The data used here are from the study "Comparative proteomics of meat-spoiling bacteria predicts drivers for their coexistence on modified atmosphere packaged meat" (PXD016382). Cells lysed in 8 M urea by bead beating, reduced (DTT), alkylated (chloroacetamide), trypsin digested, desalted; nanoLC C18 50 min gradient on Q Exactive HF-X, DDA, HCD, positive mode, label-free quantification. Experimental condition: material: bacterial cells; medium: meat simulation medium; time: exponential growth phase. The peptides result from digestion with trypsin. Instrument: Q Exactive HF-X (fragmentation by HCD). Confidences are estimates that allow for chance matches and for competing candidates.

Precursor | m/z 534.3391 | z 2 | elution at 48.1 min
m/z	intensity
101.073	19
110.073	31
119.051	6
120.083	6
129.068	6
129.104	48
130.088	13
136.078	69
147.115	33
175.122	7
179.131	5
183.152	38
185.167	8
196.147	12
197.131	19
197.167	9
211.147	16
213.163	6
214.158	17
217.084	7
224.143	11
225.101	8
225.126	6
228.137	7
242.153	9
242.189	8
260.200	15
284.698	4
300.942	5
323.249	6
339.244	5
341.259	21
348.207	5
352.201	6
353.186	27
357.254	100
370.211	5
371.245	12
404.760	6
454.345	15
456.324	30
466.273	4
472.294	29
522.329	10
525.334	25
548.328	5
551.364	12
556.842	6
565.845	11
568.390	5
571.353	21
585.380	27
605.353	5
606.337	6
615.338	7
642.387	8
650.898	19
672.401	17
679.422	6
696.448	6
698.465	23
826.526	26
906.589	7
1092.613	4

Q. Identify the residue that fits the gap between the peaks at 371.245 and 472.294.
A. Gap: 101.049 | Match: threonine (T) | Residue mass: 101.048

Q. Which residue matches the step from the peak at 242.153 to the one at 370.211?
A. The distance between the peaks is 128.058, which fits the residue mass of glutamine (Q), 128.059.

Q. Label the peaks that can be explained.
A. y1 at 175.122, y3 at 371.245, y4 at 472.294, y5 at 585.380, y6 at 698.465, y7 at 826.526, b2 at 242.153, b3 at 370.211, y4-NH3++ at 228.137, y7-H2O++ at 404.760, b2-H2O at 224.143, b2-NH3 at 225.126, b3-H2O at 352.201, b3-NH3 at 353.186, b4-NH3 at 466.273, b6-H2O at 679.422, a1 at 101.073, a2 at 214.158, parent-H2O++ at 525.334

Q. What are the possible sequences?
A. QLQLITPVR
Certainty: 0.99
Apparently also in the isolation window: KLVLNQPIHSLGYTDVPLK, charge 4, m/z 534.57; its peaks: y1 at 147.115, b2 at 242.189, y2 at 260.200, b3 at 341.259, y3 at 357.254, b4 at 454.345, y4 at 456.324, b5 at 568.390, y5 at 571.353, y6 at 672.401, b6 at 696.448, b8 at 906.589, y10 at 1092.613